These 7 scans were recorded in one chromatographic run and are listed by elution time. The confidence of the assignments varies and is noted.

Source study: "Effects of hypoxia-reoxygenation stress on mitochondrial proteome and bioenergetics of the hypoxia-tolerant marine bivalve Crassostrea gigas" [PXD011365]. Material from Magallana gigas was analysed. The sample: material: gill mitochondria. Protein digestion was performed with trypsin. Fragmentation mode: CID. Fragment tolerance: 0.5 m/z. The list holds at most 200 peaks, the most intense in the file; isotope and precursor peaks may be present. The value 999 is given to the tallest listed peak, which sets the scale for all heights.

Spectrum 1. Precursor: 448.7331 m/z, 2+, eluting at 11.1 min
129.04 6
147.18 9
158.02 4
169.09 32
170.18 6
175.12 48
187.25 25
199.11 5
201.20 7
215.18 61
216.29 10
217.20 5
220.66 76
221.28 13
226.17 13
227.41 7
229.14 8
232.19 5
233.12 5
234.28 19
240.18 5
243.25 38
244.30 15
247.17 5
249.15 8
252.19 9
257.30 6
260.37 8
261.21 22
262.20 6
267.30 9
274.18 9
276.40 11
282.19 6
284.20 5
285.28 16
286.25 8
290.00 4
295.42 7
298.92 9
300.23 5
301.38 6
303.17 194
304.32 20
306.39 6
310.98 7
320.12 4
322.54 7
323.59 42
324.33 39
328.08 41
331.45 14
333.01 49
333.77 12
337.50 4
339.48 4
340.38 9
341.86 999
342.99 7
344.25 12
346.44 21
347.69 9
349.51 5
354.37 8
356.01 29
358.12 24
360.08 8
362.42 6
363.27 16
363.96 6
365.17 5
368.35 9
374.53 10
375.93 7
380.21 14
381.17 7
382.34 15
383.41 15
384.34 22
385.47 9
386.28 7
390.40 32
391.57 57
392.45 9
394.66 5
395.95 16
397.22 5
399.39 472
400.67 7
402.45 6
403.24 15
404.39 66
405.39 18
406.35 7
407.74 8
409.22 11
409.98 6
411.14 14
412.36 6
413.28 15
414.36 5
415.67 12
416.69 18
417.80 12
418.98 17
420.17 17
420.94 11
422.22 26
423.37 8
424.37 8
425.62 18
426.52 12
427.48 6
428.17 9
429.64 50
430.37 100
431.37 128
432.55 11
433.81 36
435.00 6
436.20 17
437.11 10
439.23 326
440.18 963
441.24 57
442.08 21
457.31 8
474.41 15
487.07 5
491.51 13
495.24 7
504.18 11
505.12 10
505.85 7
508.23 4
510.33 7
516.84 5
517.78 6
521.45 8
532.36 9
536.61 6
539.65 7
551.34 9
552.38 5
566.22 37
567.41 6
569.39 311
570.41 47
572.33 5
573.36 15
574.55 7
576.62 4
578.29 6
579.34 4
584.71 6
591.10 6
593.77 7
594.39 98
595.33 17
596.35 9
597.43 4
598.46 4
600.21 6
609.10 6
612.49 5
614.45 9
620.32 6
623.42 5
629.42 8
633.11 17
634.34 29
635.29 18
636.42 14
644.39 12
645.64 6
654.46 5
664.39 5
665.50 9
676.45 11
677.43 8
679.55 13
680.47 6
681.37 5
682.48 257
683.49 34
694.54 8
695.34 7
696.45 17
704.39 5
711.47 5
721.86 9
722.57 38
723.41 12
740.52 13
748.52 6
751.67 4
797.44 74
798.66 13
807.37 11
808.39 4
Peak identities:
- y_1 +R, 175.12
- y_2 +Q, 303.17
- y_4 +EH, 569.39
- y_5 +L, 682.48
- y_5²⁺, 341.86
- y_6 +D, 797.44
- y_6²⁺, 399.39
- b_2 +VD, 215.18
- b_5 +LEH, 594.39
- b_6 +Q, 722.57
- y_3-H2O, 422.22
- a_2, 187.25
- y_3-H2O iso1, 423.37
- y_4 iso1, 570.41
- b_5 iso1, 595.33
- y_5 iso1, 683.49
- b_6 iso1, 723.41
Peptide: VDLEHQR (confidence 99%)
Chemical formula: C37H61N13O13
Theoretical neutral mass: 895.4512 Da

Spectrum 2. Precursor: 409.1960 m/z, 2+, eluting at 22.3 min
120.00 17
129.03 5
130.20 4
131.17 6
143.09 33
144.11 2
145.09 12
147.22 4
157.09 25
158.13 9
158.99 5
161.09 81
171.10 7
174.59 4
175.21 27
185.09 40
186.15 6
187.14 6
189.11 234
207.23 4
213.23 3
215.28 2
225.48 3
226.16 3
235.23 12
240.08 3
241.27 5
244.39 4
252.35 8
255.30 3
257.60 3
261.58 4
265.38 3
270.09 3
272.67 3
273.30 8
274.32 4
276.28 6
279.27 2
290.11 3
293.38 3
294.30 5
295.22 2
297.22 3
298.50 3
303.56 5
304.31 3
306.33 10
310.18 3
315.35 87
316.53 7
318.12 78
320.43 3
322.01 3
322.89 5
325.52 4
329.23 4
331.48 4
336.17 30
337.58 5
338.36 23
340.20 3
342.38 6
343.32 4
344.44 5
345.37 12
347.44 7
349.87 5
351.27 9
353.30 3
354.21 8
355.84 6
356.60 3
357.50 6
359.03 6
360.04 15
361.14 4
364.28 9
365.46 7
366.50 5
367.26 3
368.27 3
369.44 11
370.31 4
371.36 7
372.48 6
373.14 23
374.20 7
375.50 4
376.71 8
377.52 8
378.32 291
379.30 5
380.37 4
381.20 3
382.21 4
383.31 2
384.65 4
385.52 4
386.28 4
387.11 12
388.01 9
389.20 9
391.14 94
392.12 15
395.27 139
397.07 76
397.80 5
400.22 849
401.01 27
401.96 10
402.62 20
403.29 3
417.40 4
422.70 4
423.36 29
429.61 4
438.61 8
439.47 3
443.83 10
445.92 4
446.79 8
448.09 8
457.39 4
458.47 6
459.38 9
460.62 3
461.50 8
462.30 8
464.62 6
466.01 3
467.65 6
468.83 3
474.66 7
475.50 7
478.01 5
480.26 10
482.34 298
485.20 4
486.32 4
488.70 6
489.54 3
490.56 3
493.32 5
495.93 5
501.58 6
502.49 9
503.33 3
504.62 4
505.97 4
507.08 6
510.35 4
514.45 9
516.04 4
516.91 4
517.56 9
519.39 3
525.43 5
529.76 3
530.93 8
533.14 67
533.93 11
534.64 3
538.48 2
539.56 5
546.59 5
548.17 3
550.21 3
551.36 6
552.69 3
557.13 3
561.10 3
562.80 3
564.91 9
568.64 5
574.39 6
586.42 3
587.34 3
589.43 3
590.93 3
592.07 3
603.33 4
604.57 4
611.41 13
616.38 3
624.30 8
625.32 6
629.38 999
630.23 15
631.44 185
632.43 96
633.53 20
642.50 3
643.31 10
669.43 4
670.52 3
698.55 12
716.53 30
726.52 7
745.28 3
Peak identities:
- y_1 +R, 175.21
- y_2 +Y, 338.36
- y_3 +G, 395.27
- y_4 +S, 482.34
- y_5 +F, 629.38
- y_5²⁺, 315.35
- y_6 +S, 716.53
- b_2 +TS, 189.11
- b_3 +F, 336.17
- b_4 +S, 423.36
- y_1-H2O, 157.09
- y_3-NH3, 378.32
- b_3-H2O, 318.12
- a_2, 161.09
- prec-H2O²⁺, 400.22
- y_3-NH3 iso1, 379.30
- y_5 iso1, 630.23
Peptide: TSFSGYR (confidence 99%)
Chemical formula: C36H52N10O12
Theoretical neutral mass: 816.3766 Da

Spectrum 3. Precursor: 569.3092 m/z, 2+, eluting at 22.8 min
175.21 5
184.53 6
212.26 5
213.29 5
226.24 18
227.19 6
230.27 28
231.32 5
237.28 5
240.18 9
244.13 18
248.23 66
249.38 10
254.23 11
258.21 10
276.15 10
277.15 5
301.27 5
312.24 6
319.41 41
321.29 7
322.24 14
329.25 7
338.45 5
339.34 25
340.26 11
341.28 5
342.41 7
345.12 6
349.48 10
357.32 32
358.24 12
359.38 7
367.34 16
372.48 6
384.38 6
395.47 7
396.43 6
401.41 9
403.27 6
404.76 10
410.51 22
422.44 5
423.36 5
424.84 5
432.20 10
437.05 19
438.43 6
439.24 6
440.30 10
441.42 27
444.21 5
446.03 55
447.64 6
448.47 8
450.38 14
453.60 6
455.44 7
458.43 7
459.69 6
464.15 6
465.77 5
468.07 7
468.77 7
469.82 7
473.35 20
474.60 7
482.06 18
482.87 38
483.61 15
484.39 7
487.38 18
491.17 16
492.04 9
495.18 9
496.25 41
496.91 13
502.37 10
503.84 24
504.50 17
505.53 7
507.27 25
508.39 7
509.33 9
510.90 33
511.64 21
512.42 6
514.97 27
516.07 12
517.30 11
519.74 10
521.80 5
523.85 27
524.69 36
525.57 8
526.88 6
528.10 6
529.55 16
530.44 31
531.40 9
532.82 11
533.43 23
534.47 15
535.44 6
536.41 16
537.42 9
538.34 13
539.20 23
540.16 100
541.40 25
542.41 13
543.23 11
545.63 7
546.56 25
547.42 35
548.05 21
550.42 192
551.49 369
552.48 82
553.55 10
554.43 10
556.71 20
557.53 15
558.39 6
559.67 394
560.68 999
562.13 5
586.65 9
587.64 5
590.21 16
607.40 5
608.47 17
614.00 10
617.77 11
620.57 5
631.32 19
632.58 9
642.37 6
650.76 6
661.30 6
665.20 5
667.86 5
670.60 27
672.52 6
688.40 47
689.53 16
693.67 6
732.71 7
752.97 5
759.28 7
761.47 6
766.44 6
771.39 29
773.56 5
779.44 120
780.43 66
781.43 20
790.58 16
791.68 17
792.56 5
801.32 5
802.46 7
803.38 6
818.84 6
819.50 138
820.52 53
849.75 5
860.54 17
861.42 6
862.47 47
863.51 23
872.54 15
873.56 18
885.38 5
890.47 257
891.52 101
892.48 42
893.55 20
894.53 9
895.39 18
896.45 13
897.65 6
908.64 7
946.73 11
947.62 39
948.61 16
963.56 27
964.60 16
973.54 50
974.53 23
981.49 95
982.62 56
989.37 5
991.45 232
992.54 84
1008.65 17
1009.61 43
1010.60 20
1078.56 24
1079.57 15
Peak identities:
- y_2 +TK, 248.23
- y_5 +GMA, 507.27
- y_7 +YT, 771.39
- y_9 +PI, 981.49
- b_4, 530.44
- b_6 +TG, 688.40
- b_7 +M, 819.50
- b_8 +A, 890.47
- b_9 +T, 991.45
- y_2-H2O, 230.27
- b_9-H2O, 973.54
- a_3, 339.34
- a_8, 862.47
- prec-H2O²⁺, 560.68
- y_5 iso1, 508.39
- b_4 iso1, 531.40
- b_6 iso1, 689.53
- b_7 iso1, 820.52
- b_8 iso1, 891.52
- y_9 iso1, 982.62
- b_9 iso1, 992.54
Peptide: RPIYTGMATK (confidence 99%)
Chemical formula: C50H84N14O14S
Theoretical neutral mass: 1136.6012 Da

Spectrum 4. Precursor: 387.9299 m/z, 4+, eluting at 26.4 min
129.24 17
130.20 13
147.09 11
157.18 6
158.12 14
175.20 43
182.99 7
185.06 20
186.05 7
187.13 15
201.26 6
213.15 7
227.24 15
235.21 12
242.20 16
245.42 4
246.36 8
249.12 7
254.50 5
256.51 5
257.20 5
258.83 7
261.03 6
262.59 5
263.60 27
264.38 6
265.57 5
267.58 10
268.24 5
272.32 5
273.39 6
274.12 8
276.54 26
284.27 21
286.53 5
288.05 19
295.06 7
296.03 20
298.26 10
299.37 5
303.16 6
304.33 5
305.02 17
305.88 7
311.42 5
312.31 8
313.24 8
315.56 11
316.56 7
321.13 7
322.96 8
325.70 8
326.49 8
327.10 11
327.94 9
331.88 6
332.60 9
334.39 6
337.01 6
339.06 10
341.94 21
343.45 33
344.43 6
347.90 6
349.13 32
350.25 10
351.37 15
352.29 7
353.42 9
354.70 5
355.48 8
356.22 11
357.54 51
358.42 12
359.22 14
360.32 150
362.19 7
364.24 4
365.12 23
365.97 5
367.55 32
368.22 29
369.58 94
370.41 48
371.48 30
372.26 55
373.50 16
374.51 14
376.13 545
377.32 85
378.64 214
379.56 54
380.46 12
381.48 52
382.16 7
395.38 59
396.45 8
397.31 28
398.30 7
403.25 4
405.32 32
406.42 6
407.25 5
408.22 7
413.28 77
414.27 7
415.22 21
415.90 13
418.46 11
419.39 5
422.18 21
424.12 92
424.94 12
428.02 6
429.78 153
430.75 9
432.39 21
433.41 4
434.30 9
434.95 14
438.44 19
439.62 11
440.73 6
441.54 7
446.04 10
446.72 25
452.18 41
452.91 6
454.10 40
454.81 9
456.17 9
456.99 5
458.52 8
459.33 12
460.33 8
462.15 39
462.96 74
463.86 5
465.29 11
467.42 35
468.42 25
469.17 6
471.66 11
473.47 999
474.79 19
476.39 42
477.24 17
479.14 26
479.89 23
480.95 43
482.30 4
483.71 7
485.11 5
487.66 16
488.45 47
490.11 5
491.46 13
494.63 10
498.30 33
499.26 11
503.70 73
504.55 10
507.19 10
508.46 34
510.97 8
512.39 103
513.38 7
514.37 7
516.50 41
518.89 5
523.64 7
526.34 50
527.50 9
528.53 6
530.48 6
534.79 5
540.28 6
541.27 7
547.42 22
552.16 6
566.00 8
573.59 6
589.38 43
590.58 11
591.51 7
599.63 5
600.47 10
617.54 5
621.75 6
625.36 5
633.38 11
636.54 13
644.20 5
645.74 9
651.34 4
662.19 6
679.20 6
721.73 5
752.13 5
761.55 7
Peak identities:
- y_2 +HK, 284.27
- y_3 +E, 413.28
- y_4 +L, 526.34
- y_10³⁺, 429.78
- y_11³⁺ +M, 473.47
- b_8²⁺, 512.39
- y_3 iso1, 414.27
- y_4 iso1, 527.50
Peptide: MMRDM(+15.99)ENVLEHK (confidence 60%) / MM(+15.99)RDMENVLEHK (confidence 20%) / M(+15.99)MRDMENVLEHK (confidence 15%)

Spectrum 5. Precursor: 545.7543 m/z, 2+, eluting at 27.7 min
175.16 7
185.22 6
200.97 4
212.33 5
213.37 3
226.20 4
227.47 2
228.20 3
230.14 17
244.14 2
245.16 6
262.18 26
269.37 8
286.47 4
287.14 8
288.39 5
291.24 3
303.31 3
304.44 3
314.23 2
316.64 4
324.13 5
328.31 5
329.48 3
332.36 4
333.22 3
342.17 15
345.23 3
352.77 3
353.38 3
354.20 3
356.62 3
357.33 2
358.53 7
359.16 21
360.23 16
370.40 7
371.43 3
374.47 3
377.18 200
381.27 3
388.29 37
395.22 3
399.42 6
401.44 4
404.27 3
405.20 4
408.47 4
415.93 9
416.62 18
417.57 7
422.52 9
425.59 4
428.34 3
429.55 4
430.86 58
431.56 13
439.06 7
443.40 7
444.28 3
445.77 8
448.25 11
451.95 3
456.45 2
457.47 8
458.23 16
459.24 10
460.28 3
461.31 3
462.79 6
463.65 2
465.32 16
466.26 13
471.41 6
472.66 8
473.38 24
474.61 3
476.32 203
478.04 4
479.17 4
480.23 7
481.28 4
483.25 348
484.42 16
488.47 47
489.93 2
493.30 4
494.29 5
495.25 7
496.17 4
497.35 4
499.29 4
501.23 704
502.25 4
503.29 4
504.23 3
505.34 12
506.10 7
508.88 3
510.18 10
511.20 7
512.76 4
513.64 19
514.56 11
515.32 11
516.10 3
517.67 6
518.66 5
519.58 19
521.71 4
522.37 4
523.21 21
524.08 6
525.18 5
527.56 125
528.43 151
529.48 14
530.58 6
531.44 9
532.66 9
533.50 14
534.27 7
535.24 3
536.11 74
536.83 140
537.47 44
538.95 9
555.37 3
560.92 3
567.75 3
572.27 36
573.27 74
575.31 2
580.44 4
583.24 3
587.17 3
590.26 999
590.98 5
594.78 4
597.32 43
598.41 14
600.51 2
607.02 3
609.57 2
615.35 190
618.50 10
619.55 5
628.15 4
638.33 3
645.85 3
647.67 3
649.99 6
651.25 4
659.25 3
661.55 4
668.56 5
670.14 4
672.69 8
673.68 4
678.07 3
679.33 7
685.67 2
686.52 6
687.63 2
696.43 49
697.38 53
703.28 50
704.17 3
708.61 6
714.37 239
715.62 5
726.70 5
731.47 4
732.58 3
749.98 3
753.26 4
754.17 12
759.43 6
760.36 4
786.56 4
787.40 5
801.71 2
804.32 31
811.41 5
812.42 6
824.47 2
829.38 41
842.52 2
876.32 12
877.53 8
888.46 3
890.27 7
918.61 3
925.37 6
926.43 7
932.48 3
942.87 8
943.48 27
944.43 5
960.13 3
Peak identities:
- y_2 +NE, 262.18
- y_3 +D, 377.18
- y_4 +V, 476.32
- y_5 +N, 590.26
- y_6 +I, 703.28
- y_7 +T, 804.32
- b_4, 388.29
- b_5 +I, 501.23
- b_6 +N, 615.35
- b_7 +V, 714.37
- b_8 +D, 829.38
- b_9 +N, 943.48
- y_3-H2O, 359.16
- y_5-H2O, 572.27
- y_5-NH3, 573.27
- b_5-H2O, 483.25
- b_6-H2O, 597.32
- b_7-H2O, 696.43
- b_7-NH3, 697.38
- a_5, 473.38
- prec-H2O²⁺, 536.83
- b_5-H2O iso1, 484.42
- b_5 iso1, 502.25
- b_6-H2O iso1, 598.41
- y_6 iso1, 704.17
- b_9 iso1, 944.43
Peptide: GTQTINVDNE (confidence 99%)
Chemical formula: C43H71N13O20
Theoretical neutral mass: 1089.4938 Da

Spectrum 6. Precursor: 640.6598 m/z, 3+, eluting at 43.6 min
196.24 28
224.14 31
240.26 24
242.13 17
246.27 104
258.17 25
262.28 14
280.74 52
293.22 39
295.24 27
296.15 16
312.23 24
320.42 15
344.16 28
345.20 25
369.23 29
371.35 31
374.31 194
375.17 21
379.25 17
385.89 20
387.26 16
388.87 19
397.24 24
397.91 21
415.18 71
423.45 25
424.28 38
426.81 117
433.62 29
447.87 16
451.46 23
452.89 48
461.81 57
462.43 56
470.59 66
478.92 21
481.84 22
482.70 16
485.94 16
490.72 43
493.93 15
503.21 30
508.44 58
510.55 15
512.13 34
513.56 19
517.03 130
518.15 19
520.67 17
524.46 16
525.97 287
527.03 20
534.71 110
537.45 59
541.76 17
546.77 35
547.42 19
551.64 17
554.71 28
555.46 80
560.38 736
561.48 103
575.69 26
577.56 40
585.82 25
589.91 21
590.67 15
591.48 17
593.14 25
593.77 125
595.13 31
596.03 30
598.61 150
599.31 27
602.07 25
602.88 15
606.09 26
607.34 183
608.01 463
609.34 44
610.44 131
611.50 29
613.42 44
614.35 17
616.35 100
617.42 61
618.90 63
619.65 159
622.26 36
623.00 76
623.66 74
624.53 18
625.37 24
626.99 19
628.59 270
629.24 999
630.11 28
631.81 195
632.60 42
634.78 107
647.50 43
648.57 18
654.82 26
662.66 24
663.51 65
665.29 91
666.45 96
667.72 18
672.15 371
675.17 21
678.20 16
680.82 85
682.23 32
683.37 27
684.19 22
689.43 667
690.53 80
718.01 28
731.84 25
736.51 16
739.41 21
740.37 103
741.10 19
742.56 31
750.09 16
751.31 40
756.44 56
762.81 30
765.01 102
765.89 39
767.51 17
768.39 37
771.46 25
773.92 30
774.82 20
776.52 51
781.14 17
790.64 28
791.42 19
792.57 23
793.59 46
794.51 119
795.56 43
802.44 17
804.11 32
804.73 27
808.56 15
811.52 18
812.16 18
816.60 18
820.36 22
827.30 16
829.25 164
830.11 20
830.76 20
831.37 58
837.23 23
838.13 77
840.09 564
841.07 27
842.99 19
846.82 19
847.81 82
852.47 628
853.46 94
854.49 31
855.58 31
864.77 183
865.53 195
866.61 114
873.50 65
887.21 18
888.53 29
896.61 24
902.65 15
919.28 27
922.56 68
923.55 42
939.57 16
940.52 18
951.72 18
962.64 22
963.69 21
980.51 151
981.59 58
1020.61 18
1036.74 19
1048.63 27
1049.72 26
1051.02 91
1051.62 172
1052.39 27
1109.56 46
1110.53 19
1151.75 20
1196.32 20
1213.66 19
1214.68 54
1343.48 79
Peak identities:
- y_2 +AR, 246.27
- y_3 +Q, 374.31
- y_4 +W, 560.38
- y_5 +E, 689.43
- y_6 +Y, 852.47
- y_6²⁺, 426.81
- y_7 +Q, 980.51
- y_8 +E, 1109.56
- y_9²⁺ +Q, 619.65
- y_11²⁺ +LE, 740.37
- y_13²⁺ +AK, 840.09
- b_9²⁺, 534.71
- b_10²⁺ +Y, 616.35
- b_11²⁺ +E, 680.82
- y_9-H2O²⁺, 610.44
- b_3-H2O, 295.24
- b_5-NH3, 537.45
- b_6-NH3, 666.45
- b_7-NH3, 794.51
- b_9-NH3, 1051.62
- b_9-H2O²⁺, 525.97
- b_10-H2O²⁺, 607.34
- b_11-H2O²⁺, 672.15
- b_12-H2O²⁺, 765.01
- prec-H2O³⁺, 634.78
- y_3 iso1, 375.17
- y_4 iso1, 561.48
- y_5 iso1, 690.53
- b_7-NH3 iso1, 795.56
- y_6 iso1, 853.46
- y_7 iso1, 981.59
- y_8 iso1, 1110.53
Peptide: QIAKLEQEQYEWQAR (confidence 99%)
Chemical formula: C85H130N24O27
Theoretical neutral mass: 1918.9537 Da

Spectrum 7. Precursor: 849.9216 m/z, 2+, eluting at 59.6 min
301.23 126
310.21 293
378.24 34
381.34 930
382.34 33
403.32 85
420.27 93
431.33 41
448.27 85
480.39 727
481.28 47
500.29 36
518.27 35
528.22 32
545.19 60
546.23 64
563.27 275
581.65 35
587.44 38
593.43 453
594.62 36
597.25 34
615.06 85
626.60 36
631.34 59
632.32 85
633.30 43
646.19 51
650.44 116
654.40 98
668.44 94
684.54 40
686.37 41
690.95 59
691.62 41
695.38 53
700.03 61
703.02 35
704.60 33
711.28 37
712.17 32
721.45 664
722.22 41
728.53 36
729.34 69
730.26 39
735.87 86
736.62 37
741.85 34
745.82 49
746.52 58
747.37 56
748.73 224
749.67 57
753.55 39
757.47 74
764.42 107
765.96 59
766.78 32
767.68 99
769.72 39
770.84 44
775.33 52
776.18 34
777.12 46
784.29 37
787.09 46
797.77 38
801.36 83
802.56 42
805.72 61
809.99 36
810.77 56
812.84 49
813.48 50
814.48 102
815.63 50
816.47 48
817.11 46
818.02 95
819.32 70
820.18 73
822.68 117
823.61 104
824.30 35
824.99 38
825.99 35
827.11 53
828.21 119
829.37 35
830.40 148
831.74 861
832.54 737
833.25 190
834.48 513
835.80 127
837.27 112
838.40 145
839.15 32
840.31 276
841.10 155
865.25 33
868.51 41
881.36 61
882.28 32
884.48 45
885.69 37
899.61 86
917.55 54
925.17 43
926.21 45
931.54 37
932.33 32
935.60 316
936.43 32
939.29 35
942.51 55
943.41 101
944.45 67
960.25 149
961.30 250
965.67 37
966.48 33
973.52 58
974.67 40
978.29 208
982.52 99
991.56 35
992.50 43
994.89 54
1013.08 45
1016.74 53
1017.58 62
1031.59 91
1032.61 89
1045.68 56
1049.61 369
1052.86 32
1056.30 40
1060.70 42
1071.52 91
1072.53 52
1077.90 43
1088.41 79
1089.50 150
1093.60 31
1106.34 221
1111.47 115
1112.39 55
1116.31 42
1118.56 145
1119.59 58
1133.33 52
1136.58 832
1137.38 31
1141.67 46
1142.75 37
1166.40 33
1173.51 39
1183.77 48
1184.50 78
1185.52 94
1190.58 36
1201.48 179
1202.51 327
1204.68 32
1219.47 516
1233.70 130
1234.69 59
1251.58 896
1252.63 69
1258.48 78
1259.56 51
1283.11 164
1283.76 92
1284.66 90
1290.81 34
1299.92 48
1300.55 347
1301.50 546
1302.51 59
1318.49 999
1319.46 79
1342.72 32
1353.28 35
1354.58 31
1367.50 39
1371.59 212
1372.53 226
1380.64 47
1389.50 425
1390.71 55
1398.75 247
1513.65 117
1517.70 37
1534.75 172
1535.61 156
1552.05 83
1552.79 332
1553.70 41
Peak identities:
- y_2 +YK, 310.21
- y_3 +A, 381.34
- y_4 +V, 480.39
- y_5 +I, 593.43
- y_6 +Q, 721.45
- y_7 +L, 834.48
- y_8 +T, 935.60
- y_9 +N, 1049.61
- y_10 +S, 1136.58
- y_11 +D, 1251.58
- y_12 +F, 1398.75
- y_13 +D, 1513.65
- y_14²⁺ +N, 814.48
- b_3 +AND, 301.23
- b_4 +F, 448.27
- b_5 +D, 563.27
- b_7 +SN, 764.42
- b_9 +TL, 978.29
- b_11 +QI, 1219.47
- b_14 +VAY, 1552.79
- y_8-H2O, 917.55
- y_9-H2O, 1031.59
- y_11-H2O, 1233.70
- b_5-H2O, 545.19
- b_5-NH3, 546.23
- b_6-H2O, 632.32
- b_10-NH3, 1089.50
- b_11-H2O, 1201.48
- b_11-NH3, 1202.51
- b_12-H2O, 1300.55
- b_13-H2O, 1371.59
- b_14-H2O, 1534.75
- a_4, 420.27
- y_3 iso1, 382.34
- y_4 iso1, 481.28
- y_5 iso1, 594.62
- y_8 iso1, 936.43
- y_10 iso1, 1137.38
- y_11 iso1, 1252.63
- b_14-H2O iso1, 1535.61
- b_14 iso1, 1553.70
Peptide: ANDFDSNTLQIVAYK (confidence 99%)
Chemical formula: C75H115N19O26
Theoretical neutral mass: 1697.8261 Da